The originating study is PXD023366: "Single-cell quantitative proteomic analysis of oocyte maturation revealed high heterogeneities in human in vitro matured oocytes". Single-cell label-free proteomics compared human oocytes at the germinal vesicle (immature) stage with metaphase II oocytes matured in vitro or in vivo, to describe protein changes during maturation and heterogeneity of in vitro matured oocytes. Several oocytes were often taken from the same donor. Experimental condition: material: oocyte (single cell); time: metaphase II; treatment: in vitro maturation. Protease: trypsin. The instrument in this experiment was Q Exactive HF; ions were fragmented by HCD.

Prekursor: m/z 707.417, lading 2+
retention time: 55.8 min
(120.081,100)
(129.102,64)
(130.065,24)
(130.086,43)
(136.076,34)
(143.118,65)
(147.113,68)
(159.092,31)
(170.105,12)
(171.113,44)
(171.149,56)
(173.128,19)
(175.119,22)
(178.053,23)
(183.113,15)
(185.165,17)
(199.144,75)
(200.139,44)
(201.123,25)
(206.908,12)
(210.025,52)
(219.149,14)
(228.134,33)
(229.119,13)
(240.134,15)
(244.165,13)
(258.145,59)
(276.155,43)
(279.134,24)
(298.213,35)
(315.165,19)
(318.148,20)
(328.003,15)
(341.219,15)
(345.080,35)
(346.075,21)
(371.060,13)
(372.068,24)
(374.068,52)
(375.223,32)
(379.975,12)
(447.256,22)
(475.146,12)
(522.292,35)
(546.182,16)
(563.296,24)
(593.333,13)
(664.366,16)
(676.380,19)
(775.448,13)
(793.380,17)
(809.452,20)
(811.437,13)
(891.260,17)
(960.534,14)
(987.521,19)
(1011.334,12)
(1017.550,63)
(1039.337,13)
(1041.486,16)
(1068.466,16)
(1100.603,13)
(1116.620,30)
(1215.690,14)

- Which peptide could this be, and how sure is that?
  VVVVGGQVIGSMLR
Conf.: 99%

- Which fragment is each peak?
  171.15 [a2]; 175.12 [y1]; 199.14 [b2]; 240.13 [int IGS-H2O]; 258.15 [int IGS]; 298.21 [b3]; 341.22 [int QVI]; 563.30 [y5]; 676.38 [y6]; 775.45 [y7]; 960.53 [y9]; 1017.55 [y10]; 1116.62 [y11]; 1215.69 [y12]

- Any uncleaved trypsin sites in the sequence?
  Zero.

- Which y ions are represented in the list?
  y1, y5, y6, y7, y9, y10, y11 and y12.

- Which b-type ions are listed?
  b2 and b3.